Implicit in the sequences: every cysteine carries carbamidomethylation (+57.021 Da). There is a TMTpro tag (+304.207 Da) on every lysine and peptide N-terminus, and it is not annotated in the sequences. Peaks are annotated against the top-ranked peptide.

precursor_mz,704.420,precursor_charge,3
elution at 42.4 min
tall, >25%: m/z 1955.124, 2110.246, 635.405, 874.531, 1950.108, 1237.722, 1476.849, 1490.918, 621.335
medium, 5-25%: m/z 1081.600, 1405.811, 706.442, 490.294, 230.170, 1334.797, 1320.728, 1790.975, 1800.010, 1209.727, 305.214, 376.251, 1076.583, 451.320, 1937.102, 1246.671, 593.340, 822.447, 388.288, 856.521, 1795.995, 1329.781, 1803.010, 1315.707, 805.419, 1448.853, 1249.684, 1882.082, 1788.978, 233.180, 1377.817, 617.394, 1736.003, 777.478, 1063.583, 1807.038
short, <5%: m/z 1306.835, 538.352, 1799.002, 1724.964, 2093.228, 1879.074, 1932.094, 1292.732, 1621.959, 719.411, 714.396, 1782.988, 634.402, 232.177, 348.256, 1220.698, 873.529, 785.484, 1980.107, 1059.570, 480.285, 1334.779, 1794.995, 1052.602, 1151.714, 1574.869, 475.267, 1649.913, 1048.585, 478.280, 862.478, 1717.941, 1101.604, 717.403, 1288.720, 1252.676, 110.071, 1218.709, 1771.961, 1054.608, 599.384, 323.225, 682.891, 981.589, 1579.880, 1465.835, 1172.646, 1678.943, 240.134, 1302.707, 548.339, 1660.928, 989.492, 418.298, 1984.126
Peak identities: int(PAA) (240.13), intact tag (305.21), a1 (348.26), b1 (376.25), y1 (451.32), b2 (490.29), y2 (538.35), a3 (593.34), y3-H2O (617.39), b3 (621.34), y3 (635.41), y4 (706.44), y5 (777.48), int(PSKPA) (785.48), b5 (805.42), y6-H2O (856.52), y6 (874.53), a6 (1209.73), b6-NH3 (1220.70), b6 (1237.72), y7 (1306.84), b7 (1334.78), a8 (1377.82), b8 (1405.81), a9 (1448.85), b9 (1476.85), y9 (1490.92), y10 (1621.96), b11 (1660.93), y11 (1736.00)
Peptide matches:
- ANMPSKPAAPSK: near certain
Modifications: only the fixed ones | Formula: C75[13C]21H162N18[15N]6O25S | Calculated monoisotopic mass: 2110.2390 Da | Matched intensity: 44% | Precursor neutral mass: 2110.238 Da

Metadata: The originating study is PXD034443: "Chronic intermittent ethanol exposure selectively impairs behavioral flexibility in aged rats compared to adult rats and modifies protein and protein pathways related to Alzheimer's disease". Material from Rattus norvegicus was analysed. Experimental condition: material: hippocampus; time: young adult (8 weeks old at start); tmt mix: ethanol gavage and water gavage rats; fraction: 16. Protease: trypsin. Source instrument: Q Exactive HF.